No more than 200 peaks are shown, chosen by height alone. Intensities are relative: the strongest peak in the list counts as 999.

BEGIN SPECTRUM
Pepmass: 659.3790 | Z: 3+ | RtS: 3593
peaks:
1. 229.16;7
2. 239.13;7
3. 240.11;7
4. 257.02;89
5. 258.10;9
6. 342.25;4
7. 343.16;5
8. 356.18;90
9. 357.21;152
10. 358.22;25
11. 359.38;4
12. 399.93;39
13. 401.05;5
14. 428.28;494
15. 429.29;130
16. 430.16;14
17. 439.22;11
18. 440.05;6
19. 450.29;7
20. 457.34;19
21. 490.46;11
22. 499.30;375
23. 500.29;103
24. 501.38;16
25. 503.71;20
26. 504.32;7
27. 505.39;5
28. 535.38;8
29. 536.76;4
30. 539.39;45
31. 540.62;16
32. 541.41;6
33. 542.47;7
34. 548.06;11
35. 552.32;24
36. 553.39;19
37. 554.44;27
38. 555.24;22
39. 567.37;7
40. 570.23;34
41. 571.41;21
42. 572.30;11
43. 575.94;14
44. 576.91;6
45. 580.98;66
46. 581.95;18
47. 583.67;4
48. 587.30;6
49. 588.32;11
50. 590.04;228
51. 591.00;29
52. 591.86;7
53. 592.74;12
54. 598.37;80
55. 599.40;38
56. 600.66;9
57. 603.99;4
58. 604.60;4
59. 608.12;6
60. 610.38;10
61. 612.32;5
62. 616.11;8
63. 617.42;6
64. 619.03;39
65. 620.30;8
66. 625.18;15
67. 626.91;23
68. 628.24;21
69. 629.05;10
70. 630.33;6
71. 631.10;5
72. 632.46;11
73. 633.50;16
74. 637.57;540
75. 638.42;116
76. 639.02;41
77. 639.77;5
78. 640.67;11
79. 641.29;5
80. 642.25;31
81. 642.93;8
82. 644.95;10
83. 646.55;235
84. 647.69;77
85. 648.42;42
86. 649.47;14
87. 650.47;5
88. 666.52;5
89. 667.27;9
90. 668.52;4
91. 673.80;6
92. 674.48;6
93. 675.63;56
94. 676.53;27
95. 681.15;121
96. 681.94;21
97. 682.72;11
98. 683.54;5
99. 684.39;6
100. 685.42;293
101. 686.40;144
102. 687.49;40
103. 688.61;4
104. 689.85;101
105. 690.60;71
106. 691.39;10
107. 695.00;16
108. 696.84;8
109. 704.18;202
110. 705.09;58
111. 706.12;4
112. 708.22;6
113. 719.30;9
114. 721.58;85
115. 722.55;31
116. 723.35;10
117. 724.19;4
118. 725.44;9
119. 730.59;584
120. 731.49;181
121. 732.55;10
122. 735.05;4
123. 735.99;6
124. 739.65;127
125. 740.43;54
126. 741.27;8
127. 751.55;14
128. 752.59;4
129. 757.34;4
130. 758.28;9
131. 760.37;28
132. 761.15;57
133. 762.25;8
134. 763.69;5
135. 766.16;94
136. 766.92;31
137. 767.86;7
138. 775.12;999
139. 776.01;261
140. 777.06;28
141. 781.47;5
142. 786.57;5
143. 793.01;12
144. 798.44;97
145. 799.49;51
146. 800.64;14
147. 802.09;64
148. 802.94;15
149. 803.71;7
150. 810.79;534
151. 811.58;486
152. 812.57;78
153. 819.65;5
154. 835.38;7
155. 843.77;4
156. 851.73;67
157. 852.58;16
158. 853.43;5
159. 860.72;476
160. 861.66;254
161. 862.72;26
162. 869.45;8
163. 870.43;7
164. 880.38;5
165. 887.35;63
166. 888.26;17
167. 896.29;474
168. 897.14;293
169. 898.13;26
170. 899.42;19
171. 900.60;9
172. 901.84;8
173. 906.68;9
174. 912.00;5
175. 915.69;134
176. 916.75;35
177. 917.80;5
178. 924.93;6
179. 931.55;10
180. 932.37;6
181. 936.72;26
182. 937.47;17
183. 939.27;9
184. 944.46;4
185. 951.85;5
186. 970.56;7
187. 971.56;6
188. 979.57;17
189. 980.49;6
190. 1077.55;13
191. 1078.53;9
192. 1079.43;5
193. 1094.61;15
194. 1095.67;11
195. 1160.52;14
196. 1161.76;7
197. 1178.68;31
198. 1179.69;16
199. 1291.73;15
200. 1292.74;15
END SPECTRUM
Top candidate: NAAVTLGIEHATISVAAPIK [99%]
Mods: none | Chemical formula: C88H150N24O27 | Calculated mass: 1975.1102 Da | Precursor mass error: +2.5 ppm | Matched intensity: 65% | Precursor neutral mass: 1975.115 Da | Order not shown by the fragments: N1-A2, H10-A11, P18-I19
Peak annotations: 357.21 -> y3 +PIK; 428.28 -> y4 +A; 499.30 -> y5 +A; 598.37 -> y6 +V; 685.42 -> y7 +S; 798.44 -> y8 +I; 399.93 -> y8^2; 554.44 -> y11^2 +HAT; 619.03 -> y12^2 +E; 675.63 -> y13^2 +I; 704.18 -> y14^2 +G; 760.37 -> y15^2 +L; 860.72 -> y17^2 +VT; 896.29 -> y18^2 +A; 257.02 -> b3 +NAA; 356.18 -> b4 +V; 570.23 -> b6 +TL; 539.39 -> b11^2; 1178.68 -> b12 +T; 590.04 -> b12^2; 646.55 -> b13^2 +I; 689.85 -> b14^2 +S; 739.65 -> b15^2 +V; 775.12 -> b16^2 +A; 915.69 -> b19^2 +API; 552.32 -> b6-18; 637.57 -> b13-18^2; 681.15 -> b14-18^2; 730.59 -> b15-18^2; 766.16 -> b16-18^2; 810.79 -> b17^2 or y16^2; 358.22 -> y3+i; 429.29 -> y4+i; 500.29 -> y5+i; 599.40 -> y6+i; 686.40 -> y7+i; 799.49 -> y8+i; 1179.69 -> b12+i

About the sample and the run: Species in the dataset: Streptococcus agalactiae FSL S3-026 and Streptococcus dysgalactiae subsp. equisimilis SK1249. Proteolytic enzyme: trypsin. Low-resolution MS/MS; allow 0.5 m/z on fragment masses.